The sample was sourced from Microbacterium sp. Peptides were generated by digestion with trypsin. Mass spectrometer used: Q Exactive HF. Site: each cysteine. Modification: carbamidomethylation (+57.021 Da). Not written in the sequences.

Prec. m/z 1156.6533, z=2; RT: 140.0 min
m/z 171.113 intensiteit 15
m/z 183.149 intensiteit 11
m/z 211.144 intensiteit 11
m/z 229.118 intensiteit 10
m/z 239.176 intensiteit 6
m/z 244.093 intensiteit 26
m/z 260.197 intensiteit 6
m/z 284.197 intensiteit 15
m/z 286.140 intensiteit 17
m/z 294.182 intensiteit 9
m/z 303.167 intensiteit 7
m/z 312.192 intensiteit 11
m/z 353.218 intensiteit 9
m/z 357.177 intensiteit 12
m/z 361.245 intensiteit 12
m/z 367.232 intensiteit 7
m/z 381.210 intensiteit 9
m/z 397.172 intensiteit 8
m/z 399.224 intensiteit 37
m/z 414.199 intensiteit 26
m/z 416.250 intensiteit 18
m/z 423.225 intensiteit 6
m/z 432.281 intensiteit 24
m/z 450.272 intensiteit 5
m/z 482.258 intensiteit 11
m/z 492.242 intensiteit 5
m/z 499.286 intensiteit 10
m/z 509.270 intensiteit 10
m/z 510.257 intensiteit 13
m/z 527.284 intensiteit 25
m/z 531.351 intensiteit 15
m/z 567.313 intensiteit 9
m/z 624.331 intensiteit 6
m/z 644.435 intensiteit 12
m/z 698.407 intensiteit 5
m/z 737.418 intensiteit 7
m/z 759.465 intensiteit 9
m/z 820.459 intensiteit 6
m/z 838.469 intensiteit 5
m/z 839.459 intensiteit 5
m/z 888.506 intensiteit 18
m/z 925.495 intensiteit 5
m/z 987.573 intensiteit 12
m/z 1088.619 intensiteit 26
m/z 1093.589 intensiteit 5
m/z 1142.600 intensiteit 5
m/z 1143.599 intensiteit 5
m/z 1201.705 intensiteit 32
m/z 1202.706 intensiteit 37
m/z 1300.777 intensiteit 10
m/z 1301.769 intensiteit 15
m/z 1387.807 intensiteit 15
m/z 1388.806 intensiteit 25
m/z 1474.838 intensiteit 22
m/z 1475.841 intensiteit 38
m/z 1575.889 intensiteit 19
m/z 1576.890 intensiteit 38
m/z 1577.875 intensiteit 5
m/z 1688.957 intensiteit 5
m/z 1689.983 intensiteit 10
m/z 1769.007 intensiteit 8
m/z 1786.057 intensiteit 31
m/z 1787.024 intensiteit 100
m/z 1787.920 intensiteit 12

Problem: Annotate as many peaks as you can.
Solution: 260.20 [y2+ +IK], 361.25 [y3+ +T], 432.28 [y4+ +A], 531.35 [y5+ +V], 644.44 [y6+ +I], 759.47 [y7+ +D], 888.51 [y8+ +E], 987.57 [y9+ +V], 1088.62 [y10+ +T], 1201.71 [y11+ +L], 1300.78 [y12+ +V], 1387.81 [y13+ +S], 1474.84 [y14+ +S], 1575.89 [y15+ +T], 1688.96 [y16+ +L], 171.11 [b2+ +LG], 284.20 [b3+ +L], 399.22 [b4+ +D], 527.28 [b5+ +Q], 624.33 [b6+ +P], 737.42 [b7+ +L], 838.47 [b8+ +T], 925.50 [b9+ +S], 1769.01 [y17-NH3+], 381.21 [b4-H2O+], 509.27 [b5-H2O+], 510.26 [b5-NH3+], 820.46 [b8-H2O+], 1093.59 [b11-H2O+], 499.29 [a5+], 183.15 [internal-PL-CO], 211.14 [internal-PL], 229.12 [internal-LD], 244.09 [internal-DQ], 286.14 [internal-GLD], 294.18 [internal-PLT-H2O], 312.19 [internal-PLT], 357.18 [internal-LDQ], 414.20 [internal-GLDQ], 1202.71 [y11+ isotope], 1388.81 [y13+ isotope], 1475.84 [y14+ isotope]

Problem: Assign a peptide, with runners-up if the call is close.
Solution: LGLDQPLTSSVLTVEDIVATIK 99%

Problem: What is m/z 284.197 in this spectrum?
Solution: The peak at m/z 284.197 is the ion b3+, which here means the first 3 residues (LGL), charge 1+.

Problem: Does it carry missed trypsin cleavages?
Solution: Count: 0.